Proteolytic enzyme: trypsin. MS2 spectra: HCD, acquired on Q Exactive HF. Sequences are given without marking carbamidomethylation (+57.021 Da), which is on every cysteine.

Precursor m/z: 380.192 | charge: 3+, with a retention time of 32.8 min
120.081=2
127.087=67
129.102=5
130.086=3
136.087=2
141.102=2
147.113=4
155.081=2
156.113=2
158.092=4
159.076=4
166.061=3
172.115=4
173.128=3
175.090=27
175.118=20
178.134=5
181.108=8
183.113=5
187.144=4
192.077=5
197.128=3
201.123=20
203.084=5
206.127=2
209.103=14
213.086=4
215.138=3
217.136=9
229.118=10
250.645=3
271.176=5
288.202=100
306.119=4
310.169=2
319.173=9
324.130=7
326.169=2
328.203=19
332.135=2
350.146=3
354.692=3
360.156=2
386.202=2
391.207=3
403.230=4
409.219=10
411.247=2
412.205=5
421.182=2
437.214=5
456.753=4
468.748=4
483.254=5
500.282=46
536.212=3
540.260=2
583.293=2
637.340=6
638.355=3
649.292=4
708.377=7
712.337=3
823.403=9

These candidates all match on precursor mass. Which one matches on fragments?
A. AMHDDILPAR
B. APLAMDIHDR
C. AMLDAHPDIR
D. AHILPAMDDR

C, AMLDAHPDIR. Series b and y, matched ions: 3 for A, 1 for B, 13 for C and 3 for D.

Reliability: 99%
Peak labels:
158.092  y1-NH3+
175.090  a2+
175.118  y1+
181.108  internal-AH-CO
201.123  internal-LD-CO
203.084  b2+
209.103  internal-AH
213.086  internal-PD
229.118  internal-LD
250.645  y4++
271.176  y2-NH3+
288.202  y2+
310.169  y5-H2O++
319.173  y5++
324.130  internal-DAH
326.169  internal-PDI
350.146  internal-HPD
354.692  y6++
360.156  internal-MLD
386.202  y3-NH3+
403.230  y3+
412.205  y7++
421.182  internal-DAHP
437.214  internal-LDAH
468.748  y8++
483.254  y4-NH3+
500.282  y4+
637.340  y5+
708.377  y6+
823.403  y7+